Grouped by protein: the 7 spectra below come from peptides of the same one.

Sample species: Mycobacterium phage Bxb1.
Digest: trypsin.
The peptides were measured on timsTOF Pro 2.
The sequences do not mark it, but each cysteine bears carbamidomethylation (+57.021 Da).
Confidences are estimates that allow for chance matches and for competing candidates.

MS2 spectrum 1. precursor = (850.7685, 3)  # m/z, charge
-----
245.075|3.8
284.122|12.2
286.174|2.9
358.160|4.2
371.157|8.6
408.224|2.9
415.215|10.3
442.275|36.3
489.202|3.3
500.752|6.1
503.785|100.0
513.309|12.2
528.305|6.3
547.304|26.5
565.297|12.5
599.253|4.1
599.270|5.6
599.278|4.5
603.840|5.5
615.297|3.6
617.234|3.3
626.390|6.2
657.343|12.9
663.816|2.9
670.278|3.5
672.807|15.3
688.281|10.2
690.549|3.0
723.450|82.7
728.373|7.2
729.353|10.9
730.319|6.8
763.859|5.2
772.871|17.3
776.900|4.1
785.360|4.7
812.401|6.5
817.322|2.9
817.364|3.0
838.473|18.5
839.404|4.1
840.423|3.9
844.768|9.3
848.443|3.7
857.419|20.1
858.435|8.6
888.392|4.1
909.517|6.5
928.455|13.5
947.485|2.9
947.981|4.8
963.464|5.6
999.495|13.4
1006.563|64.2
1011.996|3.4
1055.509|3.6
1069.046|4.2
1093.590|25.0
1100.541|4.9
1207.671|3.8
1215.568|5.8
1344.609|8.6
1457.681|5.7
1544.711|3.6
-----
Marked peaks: 442.275 [y4], 513.309 [y5], 626.390 [y6], 723.450 [y7], 838.473 [y8], 909.517 [y9], 1006.563 [y10], 503.785 [y10^2+], 1093.590 [y11], 547.304 [y11^2+], 603.840 [y12^2+], 947.485 [y19^2+], 1011.996 [y20^2+], 286.174 [b3], 415.215 [b4], 528.305 [b5], 657.343 [b6], 728.373 [b7], 857.419 [b8], 928.455 [b9], 999.495 [b10], 1100.541 [b11], 1215.568 [b12], 1344.609 [b13], 1457.681 [b14], 1544.711 [b15], 839.404 [b8-H2O], 844.768 [p-H2O^3+], 245.075 [internal DE], 284.122 [internal PAD], 358.160 [internal DEL], 371.157 [internal SPAD], 565.297 [internal PADPLA], 947.981 [y19^2+ 13C]
Best candidate: TLAELEAEAATDELSPADPLAPAVR 99%

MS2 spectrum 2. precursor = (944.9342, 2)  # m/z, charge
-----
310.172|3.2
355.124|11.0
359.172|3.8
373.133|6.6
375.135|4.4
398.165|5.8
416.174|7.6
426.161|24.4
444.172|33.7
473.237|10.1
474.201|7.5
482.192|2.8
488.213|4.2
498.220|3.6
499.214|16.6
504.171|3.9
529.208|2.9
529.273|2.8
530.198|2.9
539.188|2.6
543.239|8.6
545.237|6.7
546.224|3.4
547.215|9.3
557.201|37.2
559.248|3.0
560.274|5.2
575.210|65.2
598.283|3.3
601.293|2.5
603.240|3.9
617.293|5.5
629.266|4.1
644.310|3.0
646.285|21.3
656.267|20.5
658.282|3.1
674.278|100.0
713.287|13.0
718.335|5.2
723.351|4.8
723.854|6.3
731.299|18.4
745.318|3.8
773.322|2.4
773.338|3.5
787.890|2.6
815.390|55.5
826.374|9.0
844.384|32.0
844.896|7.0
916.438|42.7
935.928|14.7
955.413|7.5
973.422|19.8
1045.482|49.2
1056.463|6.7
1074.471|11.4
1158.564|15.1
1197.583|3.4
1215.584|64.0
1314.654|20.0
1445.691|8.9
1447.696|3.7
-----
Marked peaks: 310.172 [y2], 473.237 [y3], 560.274 [y4], 617.293 [y5], 718.335 [y6], 815.390 [y7], 916.438 [y8], 1045.482 [y9], 1158.564 [y10], 1215.584 [y11], 1314.654 [y12], 1445.691 [y13], 723.351 [y13^2+], 844.896 [y16^2+], 373.133 [b4], 444.172 [b5], 575.210 [b6], 674.278 [b7], 731.299 [b8], 844.384 [b9], 973.422 [b10], 1074.471 [b11], 543.239 [y4-NH3], 1197.583 [y11-H2O], 355.124 [b4-H2O], 426.161 [b5-H2O], 557.201 [b6-H2O], 656.267 [b7-H2O], 713.287 [b8-H2O], 826.374 [b9-H2O], 955.413 [b10-H2O], 1056.463 [b11-H2O], 416.174 [a5], 547.215 [a6], 646.285 [a7], 935.928 [p-H2O^2+], 359.172 [internal GAMV], 723.854 [y13^2+ 13C]
Best candidate: EADGAMVGIETPTGSYYK 99%

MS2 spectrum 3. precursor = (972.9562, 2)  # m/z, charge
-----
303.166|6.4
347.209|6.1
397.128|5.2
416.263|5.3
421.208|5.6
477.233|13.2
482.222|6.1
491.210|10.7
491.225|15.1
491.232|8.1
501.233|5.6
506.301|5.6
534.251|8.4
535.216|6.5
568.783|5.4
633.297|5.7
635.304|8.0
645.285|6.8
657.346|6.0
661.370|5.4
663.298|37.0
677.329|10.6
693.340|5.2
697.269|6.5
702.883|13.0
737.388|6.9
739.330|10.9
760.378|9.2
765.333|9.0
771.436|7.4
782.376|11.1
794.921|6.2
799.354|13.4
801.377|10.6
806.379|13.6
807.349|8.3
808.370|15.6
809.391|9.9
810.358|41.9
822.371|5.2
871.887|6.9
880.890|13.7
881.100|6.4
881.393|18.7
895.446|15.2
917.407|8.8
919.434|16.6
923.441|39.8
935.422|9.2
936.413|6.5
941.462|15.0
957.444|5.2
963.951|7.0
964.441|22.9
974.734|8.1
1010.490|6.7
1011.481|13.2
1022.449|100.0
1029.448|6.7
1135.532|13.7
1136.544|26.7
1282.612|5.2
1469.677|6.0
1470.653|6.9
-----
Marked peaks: 416.263 [y3], 677.329 [y5], 806.379 [y6], 935.422 [y7], 1022.449 [y8], 1135.532 [y9], 1282.612 [y10], 799.354 [y13^2+], 880.890 [y14^2+], 477.233 [b4], 534.251 [b5], 663.298 [b6], 810.358 [b7], 923.441 [b8], 1010.490 [b9], 917.407 [y7-H2O], 633.297 [y10-NH3^2+], 871.887 [y14-H2O^2+], 645.285 [b6-H2O], 635.304 [a6], 895.446 [a8], 963.951 [p-H2O^2+], 964.441 [p-NH3^2+], 881.393 [y14^2+ 13C]
Best candidate: ALYEGEFLSEEM(ox)NQLR 99%

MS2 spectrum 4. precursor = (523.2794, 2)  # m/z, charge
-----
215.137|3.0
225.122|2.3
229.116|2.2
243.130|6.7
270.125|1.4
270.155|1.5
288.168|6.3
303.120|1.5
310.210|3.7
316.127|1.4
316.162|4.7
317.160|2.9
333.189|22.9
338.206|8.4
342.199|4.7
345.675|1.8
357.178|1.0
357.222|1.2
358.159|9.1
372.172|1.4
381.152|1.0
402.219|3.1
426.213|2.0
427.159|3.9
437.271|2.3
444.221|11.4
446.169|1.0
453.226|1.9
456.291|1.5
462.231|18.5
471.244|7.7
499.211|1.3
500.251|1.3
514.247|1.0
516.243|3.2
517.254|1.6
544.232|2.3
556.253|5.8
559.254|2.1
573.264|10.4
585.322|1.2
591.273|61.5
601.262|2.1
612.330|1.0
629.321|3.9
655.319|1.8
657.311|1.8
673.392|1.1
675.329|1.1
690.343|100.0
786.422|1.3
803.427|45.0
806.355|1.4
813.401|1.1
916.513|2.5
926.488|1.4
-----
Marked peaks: 333.189 [y2], 462.231 [y3], 591.273 [y4], 690.343 [y5], 345.675 [y5^2+], 803.427 [y6], 402.219 [y6^2+], 916.513 [y7], 243.130 [b2], 316.162 [y2-NH3], 444.221 [y3-H2O], 573.264 [y4-H2O], 225.122 [b2-H2O], 338.206 [b3-H2O], 437.271 [b4-H2O], 215.137 [a2], 229.116 [internal VE], 316.127 [internal EW], 342.199 [internal IVE], 358.159 [internal VEE], 471.244 [internal IVEE]
Best candidate: ELIVEEWK 99%

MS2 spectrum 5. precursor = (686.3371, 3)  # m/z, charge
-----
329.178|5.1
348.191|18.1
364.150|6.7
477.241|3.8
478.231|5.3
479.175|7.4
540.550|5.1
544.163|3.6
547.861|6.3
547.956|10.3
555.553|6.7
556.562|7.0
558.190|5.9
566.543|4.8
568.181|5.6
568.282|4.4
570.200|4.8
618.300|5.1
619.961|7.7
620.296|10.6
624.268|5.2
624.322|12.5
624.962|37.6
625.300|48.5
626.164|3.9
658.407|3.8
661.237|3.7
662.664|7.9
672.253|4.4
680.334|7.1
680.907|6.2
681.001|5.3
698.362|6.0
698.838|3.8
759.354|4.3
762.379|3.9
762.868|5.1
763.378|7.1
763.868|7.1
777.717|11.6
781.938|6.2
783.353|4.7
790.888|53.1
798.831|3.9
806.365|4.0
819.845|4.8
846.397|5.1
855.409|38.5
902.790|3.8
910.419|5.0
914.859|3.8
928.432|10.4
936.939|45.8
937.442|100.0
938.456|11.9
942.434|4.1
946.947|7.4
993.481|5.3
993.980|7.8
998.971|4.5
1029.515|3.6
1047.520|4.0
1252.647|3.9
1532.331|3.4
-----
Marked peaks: 1047.520 [y8], 624.322 [y10^2+], 762.379 [y12^2+], 790.888 [y13^2+], 855.409 [y14^2+], 936.939 [y15^2+], 624.962 [y15^3+], 993.481 [y16^2+], 348.191 [b3], 1029.515 [y8-H2O], 846.397 [y14-H2O^2+], 928.432 [y15-NH3^2+], 946.947 [b16-H2O^2+], 680.334 [p-H2O^3+], 479.175 [internal YEGE], 625.300 [y15^3+ 13C], 937.442 [y15^2+ 13C], 993.980 [y16^2+ 13C]
Best candidate: ALYEGEFLSEEMNQLRK 99%

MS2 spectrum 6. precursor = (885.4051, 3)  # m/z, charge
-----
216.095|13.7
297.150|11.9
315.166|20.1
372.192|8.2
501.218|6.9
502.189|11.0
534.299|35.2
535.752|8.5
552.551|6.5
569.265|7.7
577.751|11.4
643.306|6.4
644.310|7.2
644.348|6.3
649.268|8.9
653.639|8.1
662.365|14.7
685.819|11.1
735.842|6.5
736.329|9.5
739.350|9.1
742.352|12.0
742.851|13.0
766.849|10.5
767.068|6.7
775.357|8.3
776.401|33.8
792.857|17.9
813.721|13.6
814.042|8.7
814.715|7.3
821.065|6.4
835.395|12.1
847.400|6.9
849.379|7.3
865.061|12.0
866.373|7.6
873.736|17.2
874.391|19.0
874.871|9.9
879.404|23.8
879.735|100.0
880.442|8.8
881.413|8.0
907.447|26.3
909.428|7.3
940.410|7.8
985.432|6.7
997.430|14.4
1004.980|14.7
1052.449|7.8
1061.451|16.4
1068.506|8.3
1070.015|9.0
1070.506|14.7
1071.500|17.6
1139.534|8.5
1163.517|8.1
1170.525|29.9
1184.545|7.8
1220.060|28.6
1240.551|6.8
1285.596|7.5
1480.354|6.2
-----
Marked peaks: 534.299 [y4], 662.365 [y5], 776.401 [y6], 907.447 [y7], 1070.506 [y8], 535.752 [y8^2+], 1184.545 [y9], 1285.596 [y10], 643.306 [y10^2+], 742.352 [y12^2+], 835.395 [y13^2+], 1068.506 [y17^2+], 1170.525 [y19^2+], 1220.060 [y20^2+], 216.095 [b2], 315.166 [b3], 372.192 [b4], 985.432 [b9], 735.842 [b13^2+], 792.857 [b14^2+], 874.391 [b15^2+], 1240.551 [b21^2+], 501.218 [b5-H2O], 502.189 [b5-NH3], 577.751 [b10-NH3^2+], 1052.449 [b18-NH3^2+], 879.404 [p-H2O^3+], 879.735 [p-NH3^3+], 742.851 [y12^2+ 13C], 1071.500 [y8 13C]
Best candidate: NTVGM(ox)ESLHWPTTNYMNQPYVR 99%

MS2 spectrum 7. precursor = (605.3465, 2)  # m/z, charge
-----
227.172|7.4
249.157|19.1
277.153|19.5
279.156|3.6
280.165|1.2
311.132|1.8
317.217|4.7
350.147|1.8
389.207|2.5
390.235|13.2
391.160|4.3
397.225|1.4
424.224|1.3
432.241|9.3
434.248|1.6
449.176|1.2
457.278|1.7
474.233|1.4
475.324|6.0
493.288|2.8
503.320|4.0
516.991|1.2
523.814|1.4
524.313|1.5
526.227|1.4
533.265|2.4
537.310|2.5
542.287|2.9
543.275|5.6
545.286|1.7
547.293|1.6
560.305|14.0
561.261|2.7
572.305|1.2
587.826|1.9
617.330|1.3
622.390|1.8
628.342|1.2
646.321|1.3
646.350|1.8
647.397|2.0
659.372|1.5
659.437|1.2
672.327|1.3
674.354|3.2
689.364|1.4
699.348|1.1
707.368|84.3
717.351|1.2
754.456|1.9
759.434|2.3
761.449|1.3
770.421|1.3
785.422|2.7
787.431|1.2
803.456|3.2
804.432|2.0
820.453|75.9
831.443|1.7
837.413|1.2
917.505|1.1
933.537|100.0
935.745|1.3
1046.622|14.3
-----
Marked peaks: 317.217 [y3], 432.241 [y4], 560.305 [y5], 707.368 [y6], 820.453 [y7], 933.537 [y8], 1046.622 [y9], 523.814 [y9^2+], 277.153 [b2], 390.235 [b3], 503.320 [b4], 542.287 [y5-H2O], 543.275 [y5-NH3], 689.364 [y6-H2O], 249.157 [a2], 475.324 [a4], 391.160 [internal FQD], 524.313 [y9^2+ 13C]
Best candidate: YLLLFQDGLK 99%

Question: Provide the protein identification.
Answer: Minor tail protein (30, Q9B091).

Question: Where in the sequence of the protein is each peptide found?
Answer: TLAELEAEAATDELSPADPLAPAVR (59-83), EADGAMVGIETPTGSYYK (101-118), YLLLFQDGLK (182-191), ELIVEEWK (260-267), NTVGMESLHWPTTNYMNQPYVR (268-289), ALYEGEFLSEEMNQLR (351-366), ALYEGEFLSEEMNQLRK (351-367).

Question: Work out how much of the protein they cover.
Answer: 100 out of 496 residues (20%).